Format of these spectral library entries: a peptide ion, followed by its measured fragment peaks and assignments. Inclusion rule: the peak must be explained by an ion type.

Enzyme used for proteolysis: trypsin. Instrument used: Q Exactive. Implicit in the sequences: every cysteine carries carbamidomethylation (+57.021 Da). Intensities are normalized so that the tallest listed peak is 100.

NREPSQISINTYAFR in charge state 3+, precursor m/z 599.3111
101.070	40	imm(Q)
102.056	26	imm(E)
120.082	44	imm(F)
136.076	48	imm(Y)
173.129	35	int IS-CO
175.120	38	y1
201.124	16	int IS
216.099	16	int SQ
305.162	14	y2-NH3
393.224	18	y3
400.193	22	b3
556.286	34	y4
566.270	29	b5-H2O
584.284	35	b5
657.332	21	y5
684.347	38	a6
712.343	91	b6
771.380	100	y6
884.465	44	y7
894.443	22	b8-H2O
971.499	46	y8
Conf.: confident

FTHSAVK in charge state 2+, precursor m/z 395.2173
110.072	39	imm(H)
120.081	100	imm(F)
129.102	36	y1-H2O
130.087	37	y1-NH3
147.113	29	y1
159.076	3	int SA
207.088	4	int HS-H2O
221.129	14	a2
225.099	15	int HS
239.114	15	int TH
246.182	8	y2
262.153	2	y5-H2O(2+)
278.125	5	int HSA-H2O
296.136	14	int HSA
308.135	3	int THS-H2O
317.219	4	y3
321.683	5	y6(2+)
326.146	4	int THS
368.172	4	b3-H2O
386.183	2	b3
397.183	6	int THSA
404.252	22	y4
455.204	6	b4-H2O
473.214	2	b4
523.298	3	y5-H2O
526.241	5	b5-H2O
541.310	31	y5
642.355	7	y6
Conf.: confident

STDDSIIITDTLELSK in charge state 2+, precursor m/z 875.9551
129.103	49	y1-H2O
147.114	43	y1
161.093	39	a2
171.077	53	b2-H2O
189.087	100	b2
234.145	70	y2
300.084	58	int DDS-H2O
318.093	36	int DDS
347.230	46	y3
419.145	26	b4
488.163	28	b5-H2O
690.406	32	y6
906.486	48	y8
1019.559	62	y9
1132.640	47	y10
Conf.: confident